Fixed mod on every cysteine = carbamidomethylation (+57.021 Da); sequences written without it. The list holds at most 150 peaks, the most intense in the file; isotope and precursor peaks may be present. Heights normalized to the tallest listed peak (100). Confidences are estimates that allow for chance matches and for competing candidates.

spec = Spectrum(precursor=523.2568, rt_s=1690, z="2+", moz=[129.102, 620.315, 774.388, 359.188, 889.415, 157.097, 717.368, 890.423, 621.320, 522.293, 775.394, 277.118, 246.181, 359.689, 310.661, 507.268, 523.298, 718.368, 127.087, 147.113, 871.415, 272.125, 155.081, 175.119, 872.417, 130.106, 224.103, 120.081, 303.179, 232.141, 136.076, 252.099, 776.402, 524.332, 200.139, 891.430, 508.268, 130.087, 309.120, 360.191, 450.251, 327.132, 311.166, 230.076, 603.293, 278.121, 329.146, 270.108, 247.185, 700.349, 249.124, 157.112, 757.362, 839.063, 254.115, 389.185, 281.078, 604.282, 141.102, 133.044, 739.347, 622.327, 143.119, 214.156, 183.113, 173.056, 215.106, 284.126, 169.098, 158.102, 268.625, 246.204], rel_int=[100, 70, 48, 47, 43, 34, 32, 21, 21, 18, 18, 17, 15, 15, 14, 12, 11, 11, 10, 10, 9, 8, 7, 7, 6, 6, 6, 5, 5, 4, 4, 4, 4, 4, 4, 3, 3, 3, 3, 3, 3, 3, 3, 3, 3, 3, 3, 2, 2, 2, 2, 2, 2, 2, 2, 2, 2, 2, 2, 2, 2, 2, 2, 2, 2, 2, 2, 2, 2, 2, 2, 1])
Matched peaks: 175.119 (y1 +R) | 232.141 (y2 +G) | 303.179 (y3 +A) | 507.268 (y5 +GF) | 620.315 (y6 +P[+15.9949]) | 310.661 (y6(2+)) | 717.368 (y7 +P) | 359.188 (y7(2+)) | 774.388 (y8 +G) | 173.056 (b2 +GD) | 272.125 (b3 +V) | 329.146 (b4 +G) | 603.293 (y6-NH3) | 757.362 (y8-NH3) | 254.115 (b3-H2O) | 127.087 (GP-CO internal) | 129.102 (VG-CO internal) | 155.081 (GP internal) | 157.097 (VG internal) | 389.185 (P[+15.9949]GFA internal) | 120.081 (imm. F) | 130.106 (VG-CO internal+i) | 158.102 (VG internal+i) | 311.166 (y6(2+)+i) | 359.689 (y7(2+)+i) | 360.191 (y7(2+)+2i) | 508.268 (y5+i) | 621.320 (y6+i) | 622.327 (y6+2i) | 718.368 (y7+i) | 775.394 (y8+i) | 776.402 (y8+2i)
Peptide call: GDVGPP[+15.9949]GFAGR [strong, 90%]
Modified residues: oxidation on P6; Calculated monoisotopic mass: 1044.4989 Da; Measured neutral mass: 1044.499 Da; Residues whose order the peaks leave open: G1-D2, G7-F8

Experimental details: Digestion enzyme: trypsin. The mass spectrometer was Q Exactive HF.